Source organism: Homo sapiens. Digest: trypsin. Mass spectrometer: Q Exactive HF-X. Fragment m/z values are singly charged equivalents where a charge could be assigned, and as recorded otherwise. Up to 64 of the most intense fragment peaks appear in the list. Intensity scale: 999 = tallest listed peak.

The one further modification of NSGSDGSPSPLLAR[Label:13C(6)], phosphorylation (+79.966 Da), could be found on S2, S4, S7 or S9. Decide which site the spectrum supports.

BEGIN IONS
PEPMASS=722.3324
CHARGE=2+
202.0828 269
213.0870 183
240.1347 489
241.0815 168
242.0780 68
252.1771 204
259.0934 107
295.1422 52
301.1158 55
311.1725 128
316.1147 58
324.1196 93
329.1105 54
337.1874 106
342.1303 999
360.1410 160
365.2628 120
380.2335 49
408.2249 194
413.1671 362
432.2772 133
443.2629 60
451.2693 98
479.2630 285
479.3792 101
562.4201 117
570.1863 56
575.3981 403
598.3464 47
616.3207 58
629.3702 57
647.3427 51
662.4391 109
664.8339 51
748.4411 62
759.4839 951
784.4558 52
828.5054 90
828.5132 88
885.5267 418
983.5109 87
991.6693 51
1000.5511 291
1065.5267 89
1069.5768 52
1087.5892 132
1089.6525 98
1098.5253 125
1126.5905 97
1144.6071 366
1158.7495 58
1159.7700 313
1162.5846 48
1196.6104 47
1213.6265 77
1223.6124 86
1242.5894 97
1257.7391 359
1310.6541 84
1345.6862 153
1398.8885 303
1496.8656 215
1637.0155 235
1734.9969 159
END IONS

Supporting ion data: y6 at 662.4391 and y7 at 759.4839. Fit: S7, not S9. For y9 at 983.5109 and y10 at 1098.5253, S7 gives a match and placement on S4 gives none. Ion evidence (b2 at 202.0828, y10 at 1098.5253 and y12 at 1242.5894) fits S7, not S2. The site of modification is S7; the peptide is NSGSDGS[Phospho]PSPLLAR[Label:13C(6)].

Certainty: 0.99
Marked peaks: 202.08 -> b2, 242.08 -> b3-NH3, 252.18 -> y2, 329.11 -> b4-NH3, 365.26 -> y3, 443.26 -> y9-H3PO4^2, 575.40 -> y5, 616.32 -> y13-H3PO4^2, 662.44 -> y6, 759.48 -> y7, 828.51 -> y8-H3PO4, 885.53 -> y9-H3PO4, 983.51 -> y9, 1000.55 -> y10-H3PO4, 1087.59 -> y11-H3PO4, 1098.53 -> y10, 1144.61 -> y12-H3PO4, 1242.59 -> y12